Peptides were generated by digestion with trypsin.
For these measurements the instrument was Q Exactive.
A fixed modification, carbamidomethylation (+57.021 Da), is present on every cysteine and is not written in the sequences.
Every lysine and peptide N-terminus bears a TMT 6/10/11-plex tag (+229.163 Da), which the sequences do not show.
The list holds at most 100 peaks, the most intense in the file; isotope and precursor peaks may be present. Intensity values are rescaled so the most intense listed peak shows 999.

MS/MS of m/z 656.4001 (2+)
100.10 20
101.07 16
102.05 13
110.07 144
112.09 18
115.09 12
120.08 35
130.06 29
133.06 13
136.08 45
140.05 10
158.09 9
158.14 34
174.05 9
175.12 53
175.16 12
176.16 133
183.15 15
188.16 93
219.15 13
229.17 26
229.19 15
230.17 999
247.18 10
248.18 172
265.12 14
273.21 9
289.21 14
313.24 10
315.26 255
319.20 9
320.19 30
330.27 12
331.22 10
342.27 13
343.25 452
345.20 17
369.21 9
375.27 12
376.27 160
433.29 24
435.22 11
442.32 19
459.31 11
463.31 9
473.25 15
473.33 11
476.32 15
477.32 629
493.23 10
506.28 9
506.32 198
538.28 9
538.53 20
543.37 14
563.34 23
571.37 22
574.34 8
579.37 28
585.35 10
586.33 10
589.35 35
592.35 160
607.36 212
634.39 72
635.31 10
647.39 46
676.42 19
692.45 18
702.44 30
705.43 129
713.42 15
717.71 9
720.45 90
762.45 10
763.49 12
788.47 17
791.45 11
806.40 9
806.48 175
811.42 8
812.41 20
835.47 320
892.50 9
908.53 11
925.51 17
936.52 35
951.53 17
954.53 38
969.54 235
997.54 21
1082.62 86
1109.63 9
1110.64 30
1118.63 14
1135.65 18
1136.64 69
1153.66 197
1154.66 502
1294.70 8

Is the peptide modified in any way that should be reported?
Modifications to report: none.

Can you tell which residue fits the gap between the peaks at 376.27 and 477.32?
Delta = 101.05; match: threonine (T) (residue mass 101.05).

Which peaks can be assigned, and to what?
y1 (376.27) | y2 (477.32) | y3 (592.35) | y4 (705.43) | y5 (806.48) | y6 (969.54) | b1 (343.25) | b2 (506.32) | b3 (607.36) | b4 (720.45) | b5 (835.47) | b6 (936.52) | y2-H2O (459.31) | y3-H2O (574.34) | y5-H2O (788.47) | y6-H2O (951.53) | b3-H2O (589.35) | b4-H2O (702.44) | a1 (315.26) | a3 (579.37) | a4 (692.45) | a6 (908.53) | precursor-H2O 2+ (647.39) | int(YT) (265.12) | int(YTID) (493.23) | immonium Y (136.08) | tag ion (230.17)

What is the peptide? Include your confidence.
1. LYTIDTK	firm

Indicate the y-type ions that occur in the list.
y1, y2, y3, y4, y5 and y6.

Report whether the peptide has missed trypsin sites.
Zero.

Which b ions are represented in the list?
b1, b2, b3, b4, b5 and b6.